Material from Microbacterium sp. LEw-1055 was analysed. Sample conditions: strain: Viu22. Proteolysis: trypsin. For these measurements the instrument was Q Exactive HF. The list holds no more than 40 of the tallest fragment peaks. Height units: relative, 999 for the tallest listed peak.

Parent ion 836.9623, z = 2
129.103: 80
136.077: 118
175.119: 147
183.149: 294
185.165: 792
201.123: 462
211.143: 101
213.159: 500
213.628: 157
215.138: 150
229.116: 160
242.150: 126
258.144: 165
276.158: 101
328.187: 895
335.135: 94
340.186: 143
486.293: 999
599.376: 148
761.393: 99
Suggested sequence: IVDINGYAVELPIEK [very likely, 90%]
Mods: none | Calculated mass: 1671.9083 Da | Intensity explained: 88% | Bond coverage: 5 of 14 | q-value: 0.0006 | Order not fixed by the main ion series: I1-V2, I4-E10, P12-I13, E14-K15
Peak assignments: {"486.293": "y4", "328.187": "b3", "185.165": "a2", "213.159": "b2", "201.123": "internal DI-28", "183.149": "internal LP-28", "258.144": "y2-18", "229.116": "internal DI", "599.376": "y5", "340.186": "internal ELP", "136.077": "imm. Y", "276.158": "y2", "211.143": "internal LP", "335.135": "internal NGY", "129.103": "y1-18"}